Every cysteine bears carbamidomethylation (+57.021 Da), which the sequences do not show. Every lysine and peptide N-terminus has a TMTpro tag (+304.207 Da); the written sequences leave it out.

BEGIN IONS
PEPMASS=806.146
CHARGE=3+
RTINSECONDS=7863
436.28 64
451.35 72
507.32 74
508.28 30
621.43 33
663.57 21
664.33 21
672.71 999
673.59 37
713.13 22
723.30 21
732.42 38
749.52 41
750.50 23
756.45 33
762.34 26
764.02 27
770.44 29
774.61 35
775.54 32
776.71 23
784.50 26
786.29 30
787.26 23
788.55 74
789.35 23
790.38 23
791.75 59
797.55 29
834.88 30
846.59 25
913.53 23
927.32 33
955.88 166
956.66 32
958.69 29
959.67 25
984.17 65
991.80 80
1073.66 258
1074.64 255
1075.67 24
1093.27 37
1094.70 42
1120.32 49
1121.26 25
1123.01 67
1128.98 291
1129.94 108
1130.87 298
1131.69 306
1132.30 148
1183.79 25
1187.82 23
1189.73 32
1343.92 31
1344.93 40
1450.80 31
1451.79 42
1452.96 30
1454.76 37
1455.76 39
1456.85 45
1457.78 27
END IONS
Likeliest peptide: MAPQLIDPVRLEQGIK, high, 99%
PTMs: only the fixed ones
Calculated mass: 2415.4169 Da
Bonds covered: 8 of 15
Protein match: Zinc finger and BTB domain-containing protein 2 (ZBTB2, Q8N680)
Species: Homo sapiens
Observed mass: 2415.416 Da
Identified fragments: 672.71 -> y9^2; 1073.66 -> b7; 955.88 -> y14^2; 507.32 -> b2; 451.35 -> y1; 436.28 -> b1; 749.52 -> y4; 732.42 -> b4; 621.43 -> y3; 1343.92 -> y9; 508.28 -> b2 iso1; 958.69 -> b6; 750.50 -> y4 iso1

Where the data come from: The specimen is from Homo sapiens. Proteome integral solubility alteration (PISA) thermal stability assays were used to find proteins whose thermostability changes with calcium, across human cell lysate, yeast lysate and mouse mitochondria. In these runs, HEK293T lysates treated with EGTA, calcium, magnesium or calcium plus magnesium were heated over a 42-62 °C gradient, and the soluble fractions were TMTpro-multiplexed and fractionated. Sample conditions: strain: HEK293T; material: cell lysate, soluble fraction after heating; treatment: thermal gradient 42-62 °C (PISA); fraction: 2. The digest was prepared with trypsin. For these measurements the instrument was Orbitrap Eclipse and fragmentation was done by CID. Fragments were measured at unit resolution, so match them within 0.5 m/z.